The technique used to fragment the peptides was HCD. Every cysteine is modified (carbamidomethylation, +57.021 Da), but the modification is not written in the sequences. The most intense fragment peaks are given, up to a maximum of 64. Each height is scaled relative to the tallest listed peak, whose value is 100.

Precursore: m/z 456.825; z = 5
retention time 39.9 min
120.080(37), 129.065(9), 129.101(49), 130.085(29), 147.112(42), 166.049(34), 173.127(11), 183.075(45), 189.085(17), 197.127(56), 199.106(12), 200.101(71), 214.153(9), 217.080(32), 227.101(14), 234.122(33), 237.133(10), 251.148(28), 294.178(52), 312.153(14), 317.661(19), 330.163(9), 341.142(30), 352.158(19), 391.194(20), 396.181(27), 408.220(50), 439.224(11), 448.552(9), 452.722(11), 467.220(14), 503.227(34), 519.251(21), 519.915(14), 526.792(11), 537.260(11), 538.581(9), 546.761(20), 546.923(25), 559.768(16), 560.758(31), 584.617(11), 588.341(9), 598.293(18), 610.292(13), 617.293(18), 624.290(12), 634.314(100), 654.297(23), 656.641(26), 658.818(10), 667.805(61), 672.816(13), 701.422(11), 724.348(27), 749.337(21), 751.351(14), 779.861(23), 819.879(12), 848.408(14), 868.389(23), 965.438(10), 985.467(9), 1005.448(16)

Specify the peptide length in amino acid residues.
19 residues.

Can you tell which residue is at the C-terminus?
Lysine, written K.

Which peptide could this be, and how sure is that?
AQLSELHCDKLHVDPENFK, probability 99%

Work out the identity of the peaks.
147.112 y1 +K | 294.178 y2 +F | 408.220 y3 +N | 537.260 y4 +E | 634.314 y5 +P | 317.661 y5++ | 749.337 y6 +D | 848.408 y7 +V | 985.467 y8 +H | 751.351 y12++ | 819.879 y13++ +H | 546.923 y13+++ | 584.617 y14+++ +L | 656.641 y16+++ +SE | 200.101 b2 +AQ | 129.101 y1-H2O | 130.085 y1-NH3 | 391.194 y3-NH3 | 519.251 y4-H2O | 617.293 y5-NH3 | 183.075 b2-NH3 | 189.085 internal SE-CO | 199.106 internal PE-CO | 217.080 internal SE | 227.101 internal PE | 237.133 internal HV | 251.148 internal LH | 312.153 internal VDP | 330.163 internal LSE | 341.142 internal PEN | 352.158 internal HVD | 467.220 internal SELH | 120.080 imm F

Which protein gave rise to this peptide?
Hemoglobin subunit gamma-2 (HBG2, P69892), residues 87 to 105; number of other genes with the same peptide: 1.

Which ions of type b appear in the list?
b2.

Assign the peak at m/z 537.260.
The ion y4 accounts for m/z 537.260: the last 4 residues (ENFK), charge 1+.